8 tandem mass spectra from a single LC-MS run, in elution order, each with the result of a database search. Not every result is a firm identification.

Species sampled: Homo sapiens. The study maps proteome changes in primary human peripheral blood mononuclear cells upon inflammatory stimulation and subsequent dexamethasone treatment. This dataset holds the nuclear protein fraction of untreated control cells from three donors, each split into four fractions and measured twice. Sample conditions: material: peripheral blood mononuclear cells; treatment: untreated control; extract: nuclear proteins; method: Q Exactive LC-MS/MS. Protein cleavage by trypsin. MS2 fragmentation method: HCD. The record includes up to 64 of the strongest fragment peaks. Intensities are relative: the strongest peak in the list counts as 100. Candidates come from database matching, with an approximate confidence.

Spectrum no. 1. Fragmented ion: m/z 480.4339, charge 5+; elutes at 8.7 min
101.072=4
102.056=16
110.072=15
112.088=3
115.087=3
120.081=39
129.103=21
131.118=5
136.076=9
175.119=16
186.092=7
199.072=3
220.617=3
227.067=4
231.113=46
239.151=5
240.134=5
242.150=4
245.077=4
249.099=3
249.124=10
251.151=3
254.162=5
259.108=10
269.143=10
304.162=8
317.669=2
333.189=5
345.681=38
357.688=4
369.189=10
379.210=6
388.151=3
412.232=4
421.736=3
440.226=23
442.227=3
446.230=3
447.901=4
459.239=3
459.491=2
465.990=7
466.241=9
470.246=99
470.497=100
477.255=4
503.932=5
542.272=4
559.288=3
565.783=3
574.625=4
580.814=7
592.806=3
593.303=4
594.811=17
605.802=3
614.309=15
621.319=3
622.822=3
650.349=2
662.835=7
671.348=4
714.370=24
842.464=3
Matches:
1. EFEDPRDAPPPTRAETREER	0.90
Chemical formula: C100H156N32O37
Matched intensity: 31%
Bonds covered: 7 of 19
From protein: U1 small nuclear ribonucleoprotein 70 kDa (SNRNP70, P08621)
Protein's organism: Homo sapiens
Residues whose order the peaks leave open: E1-R6, A8-P9, P11-E15, T16-E18
Interpreted peaks: 102.056 a1; 112.088 imm(R-NH3); 120.081 imm(F); 175.119 y1; 249.124 a2; 259.108 b2-H2O; 304.162 y2; 345.681 y5(2+); 369.189 internal-DPR; 388.151 b3-H2O; 440.226 internal-PRDA; 447.901 y11(3+); 503.932 y13(3+); 542.272 y14(3+); 565.783 y9-NH3(2+); 614.309 y10-NH3(2+); 622.822 y10(2+); 662.835 y11-NH3(2+); 671.348 y11(2+)
Looks chimeric with: LQHLQGSALQKPFHASR, charge 4, m/z 480.27; its peaks: 242.150 b2; 333.189 y3; 379.210 b3; 470.246 y4; 714.370 y6; 842.464 y7

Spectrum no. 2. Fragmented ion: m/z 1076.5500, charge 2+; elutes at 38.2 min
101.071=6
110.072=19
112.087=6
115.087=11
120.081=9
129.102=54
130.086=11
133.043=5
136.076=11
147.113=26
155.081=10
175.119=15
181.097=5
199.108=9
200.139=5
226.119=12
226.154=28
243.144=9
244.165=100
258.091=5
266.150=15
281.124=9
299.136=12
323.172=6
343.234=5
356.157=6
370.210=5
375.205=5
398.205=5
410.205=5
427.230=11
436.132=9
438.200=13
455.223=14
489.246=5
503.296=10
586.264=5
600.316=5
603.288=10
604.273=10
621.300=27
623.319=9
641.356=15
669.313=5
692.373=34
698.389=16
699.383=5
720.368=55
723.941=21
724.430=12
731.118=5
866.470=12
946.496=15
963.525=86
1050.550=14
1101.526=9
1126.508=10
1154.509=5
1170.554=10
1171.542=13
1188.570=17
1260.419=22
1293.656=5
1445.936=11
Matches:
1. KNLFNNQGNASPPAGPSNVPK isolated at M+1	0.90
Chemical formula: C93H147N29O30
Matched intensity: 58%
Bonds covered: 10 of 20
From protein: FYN-binding protein 1 (FYB1, O15117)
Protein's organism: Homo sapiens
Residues whose order the peaks leave open: K1-N2, L3-F4, N5-A10, P13-A14, P16-N18
Interpreted peaks: 101.071 imm(Q); 120.081 imm(F); 129.102 y1-H2O; 130.086 y1-NH3; 147.113 y1; 155.081 internal-GP; 226.119 b2-NH3; 226.154 y2-H2O; 243.144 b2; 244.165 y2; 266.150 internal-PPA; 281.124 internal-PSN-H2O; 299.136 internal-PSN; 323.172 internal-PPAG; 343.234 y3; 356.157 internal-GPSN; 398.205 internal-PSNV; 410.205 internal-PAGPS; 489.246 internal-NLFN; 503.296 b4; 600.316 b5-NH3; 641.356 y6; 698.389 y7; 866.470 y9; 946.496 y10-NH3; 963.525 y10; 1050.550 y11; 1101.526 b10; 1170.554 b11-H2O; 1171.542 b11-NH3; 1188.570 b11

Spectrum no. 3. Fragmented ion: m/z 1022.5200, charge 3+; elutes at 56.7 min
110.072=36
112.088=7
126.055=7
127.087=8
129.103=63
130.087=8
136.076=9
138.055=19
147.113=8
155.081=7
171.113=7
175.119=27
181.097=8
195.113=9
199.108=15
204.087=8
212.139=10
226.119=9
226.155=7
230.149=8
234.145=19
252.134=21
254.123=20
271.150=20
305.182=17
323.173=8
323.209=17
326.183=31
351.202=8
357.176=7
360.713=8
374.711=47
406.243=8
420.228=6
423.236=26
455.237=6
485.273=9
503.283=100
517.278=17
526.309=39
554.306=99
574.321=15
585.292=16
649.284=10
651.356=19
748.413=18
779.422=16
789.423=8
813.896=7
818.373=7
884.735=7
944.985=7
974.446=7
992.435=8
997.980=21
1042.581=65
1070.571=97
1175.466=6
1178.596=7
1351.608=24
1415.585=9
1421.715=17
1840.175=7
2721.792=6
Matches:
1. NRPSVPPPPQPPGVHSAGDSSLTNTAPTASK isolated at M+1	0.90
Chemical formula: C131H210N40O45
Matched intensity: 76%
Bonds covered: 13 of 30
From protein: Rho GTPase-activating protein 17 (ARHGAP17, Q68EM7)
Protein's organism: Homo sapiens
Residues whose order the peaks leave open: N1-R2, P3-S4, P9-Q10, P11-H15, S16-T25, P27-T28
Interpreted peaks: 110.072 imm(H); 112.088 imm(R-NH3); 127.087 internal-PG-CO; 129.103 y1-H2O; 130.087 y1-NH3; 147.113 y1; 155.081 internal-PG; 171.113 internal-PT-CO; 181.097 internal-PT-H2O; 195.113 internal-PP; 199.108 internal-PT; 226.119 internal-PQ; 234.145 y2; 252.134 internal-PPG; 254.123 b2-NH3; 271.150 b2; 305.182 y3; 323.173 internal-PPQ; 326.183 b6(2+); 351.202 internal-PPGV; 357.176 internal-PTAS; 374.711 b7(2+); 420.228 internal-PPPQ; 423.236 b8(2+); 455.237 b4; 485.273 y5-H2O; 503.283 y5; 517.278 internal-PPPPQ; 526.309 a5; 554.306 b5; 574.321 y6; 651.356 b6; 748.413 b7; 779.422 b15(2+); 813.896 y17-H2O(2+); 1042.581 a10; 1070.571 b10

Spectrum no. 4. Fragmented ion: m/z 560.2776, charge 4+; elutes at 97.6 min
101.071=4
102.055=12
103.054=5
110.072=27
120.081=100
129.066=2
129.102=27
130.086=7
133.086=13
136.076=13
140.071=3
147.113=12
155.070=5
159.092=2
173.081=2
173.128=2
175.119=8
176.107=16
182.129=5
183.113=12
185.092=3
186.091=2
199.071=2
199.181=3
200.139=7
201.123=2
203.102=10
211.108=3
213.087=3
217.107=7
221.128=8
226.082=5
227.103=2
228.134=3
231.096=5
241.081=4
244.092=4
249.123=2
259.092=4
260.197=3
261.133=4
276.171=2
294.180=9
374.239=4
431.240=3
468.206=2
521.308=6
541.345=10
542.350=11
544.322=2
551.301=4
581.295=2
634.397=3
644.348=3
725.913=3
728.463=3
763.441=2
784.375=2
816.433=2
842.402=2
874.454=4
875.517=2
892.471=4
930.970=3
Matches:
1. FTENDSEKVDRLMELHFK	0.90
Chemical formula: C98H152N26O32S
Matched intensity: 48%
Bonds covered: 8 of 17
From protein: Beta-catenin-like protein 1 (CTNNBL1, Q8WYA6)
Protein's organism: Homo sapiens
Residues whose order the peaks leave open: F1-T2, N4-D5, S6-K8, V9-E14
Interpreted peaks: 102.055 imm(E); 110.072 imm(H); 120.081 imm(F); 129.102 y1-H2O; 130.086 y1-NH3; 147.113 y1; 221.128 a2; 249.123 b2; 276.171 y2-H2O; 294.180 y2; 431.240 y3; 544.322 y4; 644.348 y10(2+); 816.433 y13(2+); 930.970 y15(2+)

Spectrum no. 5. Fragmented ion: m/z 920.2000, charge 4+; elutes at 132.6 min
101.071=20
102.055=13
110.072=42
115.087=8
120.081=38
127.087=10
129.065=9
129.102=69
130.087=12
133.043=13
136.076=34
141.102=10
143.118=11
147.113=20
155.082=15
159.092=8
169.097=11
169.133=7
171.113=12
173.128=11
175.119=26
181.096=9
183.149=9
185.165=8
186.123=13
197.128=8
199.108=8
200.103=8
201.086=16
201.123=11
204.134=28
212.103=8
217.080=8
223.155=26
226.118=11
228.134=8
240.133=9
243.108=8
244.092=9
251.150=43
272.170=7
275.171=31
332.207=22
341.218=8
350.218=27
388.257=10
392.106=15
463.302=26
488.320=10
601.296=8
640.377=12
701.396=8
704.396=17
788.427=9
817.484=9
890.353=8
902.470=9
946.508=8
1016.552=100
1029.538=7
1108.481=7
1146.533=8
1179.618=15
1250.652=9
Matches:
1. HLVLPIALN(deam)KEGDEVGTGITDDNEDENSANQIAGK	0.45
2. HLVLPIALNKEGDEVGTGITDDN(deam)EDENSANQIAGK	0.40
From protein: Integrator complex subunit 14 (INTS14, Q96SY0)
Protein's organism: Homo sapiens
Interpreted peaks (best match): 101.071 imm(Q); 102.055 imm(E); 110.072 imm(H); 129.102 y1-H2O; 130.087 y1-NH3; 147.113 y1; 186.123 y2-H2O; 204.134 y2; 223.155 a2; 251.150 b2; 275.171 y3; 332.207 b3-H2O; 350.218 b3; 388.257 y4; 463.302 b4; 701.396 y7; 788.427 y8; 902.470 y9; 1146.533 y11

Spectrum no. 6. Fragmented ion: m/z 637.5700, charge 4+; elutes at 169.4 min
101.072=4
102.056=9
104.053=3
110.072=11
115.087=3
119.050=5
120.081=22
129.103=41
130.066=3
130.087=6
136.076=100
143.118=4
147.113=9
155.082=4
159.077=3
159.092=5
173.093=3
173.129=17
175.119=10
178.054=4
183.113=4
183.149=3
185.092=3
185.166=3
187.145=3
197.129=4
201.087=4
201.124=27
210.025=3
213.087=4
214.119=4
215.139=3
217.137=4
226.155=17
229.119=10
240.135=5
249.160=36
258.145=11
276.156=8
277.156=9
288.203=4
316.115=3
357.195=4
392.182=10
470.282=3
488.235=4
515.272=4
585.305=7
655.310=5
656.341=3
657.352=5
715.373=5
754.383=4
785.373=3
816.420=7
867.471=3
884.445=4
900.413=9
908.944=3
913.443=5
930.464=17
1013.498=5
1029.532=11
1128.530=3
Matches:
1. YLDIPKMLDAEDIVNTARPDEK isolated at M+1	0.90
Chemical formula: C111H180N28O38S
Matched intensity: 71%
Bonds covered: 10 of 21
From protein: Alpha-actinin-4 (ACTN4, O43707)
Protein's organism: Homo sapiens
Residues whose order the peaks leave open: Y1-L2, I4-K6, M7-I13, A17-R18, P19-D20
Interpreted peaks: 102.056 imm(E); 104.053 imm(M); 129.103 y1-H2O; 130.066 y2-NH3(2+); 130.087 y1-NH3; 136.076 imm(Y); 147.113 y1; 155.082 internal-TA-H2O; 173.093 internal-TA; 185.092 internal-PD-CO; 201.087 internal-AE; 201.124 internal-LD-CO; 213.087 internal-PD; 214.119 internal-VN; 226.155 internal-PK; 229.119 internal-LD; 249.160 a2; 258.145 y2-H2O; 276.156 y2; 277.156 b2; 316.115 internal-DAE; 357.195 b6-NH3(2+); 392.182 b3; 470.282 internal-IPKM; 488.235 y4; 515.272 y9(2+); 585.305 internal-PKMLD; 656.341 internal-PKMLDA; 715.373 y6; 816.420 y7; 908.944 y16(2+); 913.443 y8-NH3; 930.464 y8; 1029.532 y9

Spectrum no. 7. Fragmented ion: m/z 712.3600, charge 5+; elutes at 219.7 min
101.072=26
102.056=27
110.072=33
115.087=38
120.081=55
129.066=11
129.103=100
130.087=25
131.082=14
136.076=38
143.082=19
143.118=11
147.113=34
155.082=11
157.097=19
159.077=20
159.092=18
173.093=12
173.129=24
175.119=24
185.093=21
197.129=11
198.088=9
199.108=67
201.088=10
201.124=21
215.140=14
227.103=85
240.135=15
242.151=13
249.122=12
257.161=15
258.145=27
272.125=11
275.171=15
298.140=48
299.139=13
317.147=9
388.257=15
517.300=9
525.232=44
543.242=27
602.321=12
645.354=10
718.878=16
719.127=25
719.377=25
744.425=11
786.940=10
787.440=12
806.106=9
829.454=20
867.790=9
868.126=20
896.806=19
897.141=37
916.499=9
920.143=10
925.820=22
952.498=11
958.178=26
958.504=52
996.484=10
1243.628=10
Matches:
1. AAPEASGTPSSDAVSRLEEEMRKLQ(deam)ATVQELQK	0.80
2. AAPEASGTPSSDAVSRLEEEMRKLQATVQELQK isolated at M+1	0.05
From protein: Coronin-1A (CORO1A, P31146)
Protein's organism: Homo sapiens
Interpreted peaks (best match): 101.072 imm(Q); 102.056 imm(E); 115.087 a2; 129.103 y1-H2O; 130.087 y1-NH3; 143.082 b2; 147.113 y1; 240.135 b3; 257.161 y2-H2O; 258.145 y2-NH3; 272.125 internal-PSS; 275.171 y2; 298.140 internal-APE; 317.147 internal-ASGT; 388.257 y3; 517.300 y4; 543.242 internal-PEASGT; 645.354 y5; 744.425 y6; 787.440 y13(2+); 806.106 y20(3+); 868.126 y22(3+); 897.141 y23(3+); 916.499 y8; 958.504 y25(3+)

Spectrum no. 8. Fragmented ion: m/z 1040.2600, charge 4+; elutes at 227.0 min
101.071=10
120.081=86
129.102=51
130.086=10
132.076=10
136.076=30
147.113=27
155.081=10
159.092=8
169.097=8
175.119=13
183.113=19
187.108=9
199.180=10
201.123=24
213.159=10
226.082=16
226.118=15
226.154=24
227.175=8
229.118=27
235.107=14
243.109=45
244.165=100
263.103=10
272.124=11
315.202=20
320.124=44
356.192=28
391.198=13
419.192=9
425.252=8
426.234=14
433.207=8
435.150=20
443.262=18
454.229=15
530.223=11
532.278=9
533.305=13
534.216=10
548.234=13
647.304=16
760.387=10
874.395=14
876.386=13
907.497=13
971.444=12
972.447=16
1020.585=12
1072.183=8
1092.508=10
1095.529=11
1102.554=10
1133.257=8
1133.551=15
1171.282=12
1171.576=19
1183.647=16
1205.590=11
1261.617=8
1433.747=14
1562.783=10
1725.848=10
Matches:
1. LDFGDVLLATGGPLRLQVWDQDSGRDDDLLGTC(cam)DQAPK isolated at M+1	0.60
2. LDFGDVLLATGGPLRLQ(deam)VWDQDSGRDDDLLGTC(cam)DQAPK	0.15
3. LDFGDVLLATGGPLRLQVWDQ(deam)DSGRDDDLLGTC(cam)DQAPK	0.15
From protein: Perforin-1 (PRF1, P14222)
Protein's organism: Homo sapiens
Interpreted peaks (best match): 101.071 imm(Q); 120.081 imm(F); 129.102 y1-H2O; 130.086 y1-NH3; 147.113 y1; 155.081 internal-GP; 159.092 imm(W); 169.097 internal-AP; 199.180 internal-LL-CO; 201.123 a2; 213.159 internal-VL; 226.154 y2-H2O; 227.175 internal-LL; 229.118 b2; 235.107 internal-DF-CO; 244.165 y2; 263.103 internal-DF; 272.124 internal-GDV; 315.202 y3; 320.124 internal-DFG; 419.192 internal-FGDV; 425.252 y4-H2O; 426.234 y4-NH3; 433.207 b4; 435.150 internal-DFGD; 443.262 y4; 530.223 b5-H2O; 548.234 b5; 647.304 b6; 760.387 b7; 874.395 y16(2+); 876.386 y8; 972.447 y9-NH3; 1095.529 y30(3+); 1102.554 y10